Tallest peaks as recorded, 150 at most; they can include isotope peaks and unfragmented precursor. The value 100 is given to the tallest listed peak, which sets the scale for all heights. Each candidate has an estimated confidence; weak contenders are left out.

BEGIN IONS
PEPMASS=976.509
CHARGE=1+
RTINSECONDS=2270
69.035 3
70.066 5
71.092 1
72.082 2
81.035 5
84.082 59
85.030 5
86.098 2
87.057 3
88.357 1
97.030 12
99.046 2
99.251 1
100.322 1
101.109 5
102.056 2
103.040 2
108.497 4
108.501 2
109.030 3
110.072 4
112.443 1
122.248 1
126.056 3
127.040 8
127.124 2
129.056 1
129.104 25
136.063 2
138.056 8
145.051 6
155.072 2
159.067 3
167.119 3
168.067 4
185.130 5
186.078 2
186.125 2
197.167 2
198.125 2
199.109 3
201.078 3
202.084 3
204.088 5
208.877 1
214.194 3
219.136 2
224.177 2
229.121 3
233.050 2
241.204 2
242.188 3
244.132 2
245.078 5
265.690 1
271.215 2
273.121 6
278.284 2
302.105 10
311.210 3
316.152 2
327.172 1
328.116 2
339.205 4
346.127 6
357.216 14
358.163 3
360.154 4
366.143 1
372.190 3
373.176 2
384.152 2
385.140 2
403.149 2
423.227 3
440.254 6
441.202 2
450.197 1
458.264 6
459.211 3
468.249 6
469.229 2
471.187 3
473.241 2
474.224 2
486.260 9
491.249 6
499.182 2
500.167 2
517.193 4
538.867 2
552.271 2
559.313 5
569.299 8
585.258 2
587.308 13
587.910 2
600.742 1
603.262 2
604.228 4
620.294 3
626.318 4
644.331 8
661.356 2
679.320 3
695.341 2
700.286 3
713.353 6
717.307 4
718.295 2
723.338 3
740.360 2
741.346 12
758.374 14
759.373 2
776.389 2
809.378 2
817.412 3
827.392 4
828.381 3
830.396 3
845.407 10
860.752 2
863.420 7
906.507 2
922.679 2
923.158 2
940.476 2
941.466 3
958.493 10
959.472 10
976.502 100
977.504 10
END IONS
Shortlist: {"KLDETGNSL": 0.99}
Modified residues: none
Chemical formula: C40H69N11O17
Calculated mass: 975.4873 Da
Explained intensity: 59%
Backbone bonds with an ion: 7 of 8
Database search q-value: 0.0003
Protein match: DNA topoisomerase 2-alpha (TOP2A, P11388)
Protein positions: 278-286
Observed mass: 975.502 Da
Residues whose order the peaks leave open: K1-L2
What each peak is: imm. K-NH3 = 84.082, imm. L/I = 86.098, imm. N = 87.057, a1 = 101.109, imm. E = 102.056, a2 = 214.194, y2 = 219.136, b2 = 242.188, internal-TGN = 273.121, internal-DET-H2O = 328.116, internal-DET = 346.127, b3 = 357.216, internal-LDE = 358.163, internal-TGNS = 360.154, y4-H2O = 372.190, y4-NH3 = 373.176, internal-DETG = 403.149, a4 = 458.264, internal-LDET = 459.211, b4-H2O = 468.249, b4-NH3 = 469.229, y5-H2O = 473.241, y5-NH3 = 474.224, b4 = 486.260, y5 = 491.249, a5 = 559.313, b5-H2O = 569.299, b5 = 587.308, y6-NH3 = 603.262, y6 = 620.294, b6-H2O = 626.318, b6 = 644.331, y7-H2O = 717.307, y7-NH3 = 718.295, b7-H2O = 740.360, b7-NH3 = 741.346, b7 = 758.374, b7 isotope = 759.373, a8 = 817.412, b8-H2O = 827.392, b8-NH3 = 828.381, y8-H2O = 830.396, b8 = 845.407, prec-H2O = 958.493, prec-NH3 = 959.472, prec = 976.502, prec isotope = 977.504

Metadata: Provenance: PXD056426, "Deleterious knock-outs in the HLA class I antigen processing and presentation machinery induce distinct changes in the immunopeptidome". Organism of origin: Homo sapiens. Conditions of this sample: strain: HAP1; material: cultured cells; extract: HLA class I immunopeptides (W6/32 immunoprecipitation). Digestion: none; peptides measured without protease treatment. These are HCD spectra acquired on Q Exactive HF.